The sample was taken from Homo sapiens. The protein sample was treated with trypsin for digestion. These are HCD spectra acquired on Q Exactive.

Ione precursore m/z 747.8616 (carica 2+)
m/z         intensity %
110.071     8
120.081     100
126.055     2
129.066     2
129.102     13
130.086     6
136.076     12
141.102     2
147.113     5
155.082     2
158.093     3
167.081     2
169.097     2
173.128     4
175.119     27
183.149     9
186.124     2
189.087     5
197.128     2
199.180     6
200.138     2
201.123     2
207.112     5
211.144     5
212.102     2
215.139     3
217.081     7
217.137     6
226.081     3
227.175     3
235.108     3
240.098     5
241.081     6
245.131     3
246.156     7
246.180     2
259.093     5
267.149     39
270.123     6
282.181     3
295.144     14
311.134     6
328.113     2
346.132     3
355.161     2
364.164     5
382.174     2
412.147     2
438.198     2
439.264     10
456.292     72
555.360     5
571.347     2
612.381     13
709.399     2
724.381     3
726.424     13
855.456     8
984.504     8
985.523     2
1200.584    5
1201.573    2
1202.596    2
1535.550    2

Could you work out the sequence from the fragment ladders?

The neutral mass calculated from the precursor m/z 747.8616 and charge 2+ is 1493.709 Da.

y-ion ladder, read starting at the C-terminus, from H2O plus a proton (19.018):
y1 175.119: +156.101 = R
y2 246.156: +71.037 = A
y4 456.292: +210.136 = a gap, perhaps L/I + P
y5 555.360: +99.068 = V
y6 612.381: +57.021 = G
y7 726.424: +114.043 = N
y9 984.504: +258.080 = a gap consistent with E + E
y11 1200.584: +216.080 = a gap, perhaps D + T, or E + S
The whole peptide (MH+) lies 294.13 above the last y ion, matching a gap consistent with F + F

Starting from a proton (1.007), the b series reads from the N-terminus:
b2 295.144: +294.137 = a gap consistent with F + F
b3 382.174: +87.030 = S

Between the cleavages of b 382.174 and y 984.504, by the precursor mass: 129.05 = E

That gives <gap 294.137>SE<gap 258.080>NGV<gap 210.136>AR; these steps do not settle the rest.

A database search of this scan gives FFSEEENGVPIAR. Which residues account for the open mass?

294.137 Da is FF, whose residues add up to 294.137.
258.080 Da is EE, whose residues add up to 258.085.
210.136 Da is PI, whose residues add up to 210.137.
Its calculated mass is 1493.715 Da, and the precursor gives 1493.709.

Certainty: 0.99
Identified fragments: immonium F (120.081); y(4) (456.292); a(2) (267.149); y(1) (175.119); b(2) (295.144); y(7) (726.424); y(6) (612.381); y(4)-NH3 (439.264); internal PI-CO (183.149); y(9) (984.504); internal SE (217.081); y(2) (246.156); internal EE-H2O (241.081); y(11) (1200.584); internal PI (211.144); b(3)-H2O (364.164); internal EE (259.093); internal SE-CO (189.087); internal FS-CO (207.112); y(5) (555.360); internal FS (235.108); y(1)-NH3 (158.093); internal PIA (282.181); b(3) (382.174); internal VP (197.128); y(7)-NH3 (709.399)